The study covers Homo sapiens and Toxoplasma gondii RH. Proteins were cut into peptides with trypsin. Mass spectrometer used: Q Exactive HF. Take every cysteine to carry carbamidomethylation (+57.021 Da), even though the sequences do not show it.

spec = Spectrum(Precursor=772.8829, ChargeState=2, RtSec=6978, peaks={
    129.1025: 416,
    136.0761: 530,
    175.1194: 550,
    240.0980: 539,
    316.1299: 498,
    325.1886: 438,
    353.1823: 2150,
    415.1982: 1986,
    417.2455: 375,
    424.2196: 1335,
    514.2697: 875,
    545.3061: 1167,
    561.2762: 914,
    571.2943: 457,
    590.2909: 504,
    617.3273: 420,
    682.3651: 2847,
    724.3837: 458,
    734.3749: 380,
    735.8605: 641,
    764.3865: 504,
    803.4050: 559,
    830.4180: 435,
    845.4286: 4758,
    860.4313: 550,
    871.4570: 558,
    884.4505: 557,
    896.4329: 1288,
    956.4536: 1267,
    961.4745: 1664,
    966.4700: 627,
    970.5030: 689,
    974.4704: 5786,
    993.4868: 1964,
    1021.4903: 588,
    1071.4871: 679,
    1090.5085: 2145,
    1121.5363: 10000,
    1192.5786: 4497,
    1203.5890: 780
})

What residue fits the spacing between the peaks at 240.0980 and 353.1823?
The gap equals 113.0843 and corresponds to leucine or isoleucine (L/I), which has a residue mass of 113.0841.

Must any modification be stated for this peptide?
Yes. To report: cyclisation to pyroglutamate on the N-terminus.

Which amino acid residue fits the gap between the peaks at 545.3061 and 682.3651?
The peaks are 137.0590 apart, matching histidine (H) with residue mass 137.0589.

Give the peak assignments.
175.1194	y1 +R
417.2455	y3 +LE
545.3061	y4 +Q
682.3651	y5 +H
845.4286	y6 +Y
974.4704	y7 +E
1121.5363	y8 +F
561.2762	y8(2+)
1192.5786	y9 +A
240.0980	b2 +(pyro)-QQ
353.1823	b3 +L
424.2196	b4 +A
571.2943	b5 +F
956.4536	y7-H2O
325.1886	a3
136.0761	imm Y

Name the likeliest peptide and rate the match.
(pyro)-QQLAFEYHQLER, very high, 99%

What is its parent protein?
Uncharacterized protein (BN1205_060055, V4ZAT8, Toxoplasma gondii), residues 142 to 153.

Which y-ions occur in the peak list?
y1, y3, y4, y5, y6, y7, y8 and y9.

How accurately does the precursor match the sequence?
+6.0 ppm, based on a calculated m/z of 772.8782.